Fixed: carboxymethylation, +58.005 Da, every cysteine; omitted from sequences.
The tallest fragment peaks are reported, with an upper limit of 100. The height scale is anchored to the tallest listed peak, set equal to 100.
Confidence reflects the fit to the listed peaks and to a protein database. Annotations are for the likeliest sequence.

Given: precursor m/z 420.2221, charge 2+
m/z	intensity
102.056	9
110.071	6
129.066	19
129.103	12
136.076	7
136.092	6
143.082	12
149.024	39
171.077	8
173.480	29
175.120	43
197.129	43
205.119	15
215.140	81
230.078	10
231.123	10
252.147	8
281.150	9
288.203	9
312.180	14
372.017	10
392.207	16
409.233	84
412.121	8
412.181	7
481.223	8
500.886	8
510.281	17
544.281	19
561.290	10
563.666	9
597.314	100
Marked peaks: a1 102.056, H immonium 110.071, y1 175.120, a2 215.140, y2 312.180, y3-NH3 392.207, y3 409.233, y4 510.281, y5 597.314
Proposed peptide: EISTPHR, 99%
Formula: C35H58N12O12 | Calculated mass: 838.4297 Da | Mass error: -0.1 ppm | Matched intensity: 54% | Bonds covered: 5 of 6 | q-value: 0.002 | Observed mass: 838.430 Da | Cleavage: one end was not made by the enzyme | Residues the ladder does not order: E1-I2

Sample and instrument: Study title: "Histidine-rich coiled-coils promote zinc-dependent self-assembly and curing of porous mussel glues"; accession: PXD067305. The biological material was derived from Mytilus edulis. Protein cleavage by trypsin. Spectra from Orbitrap Fusion.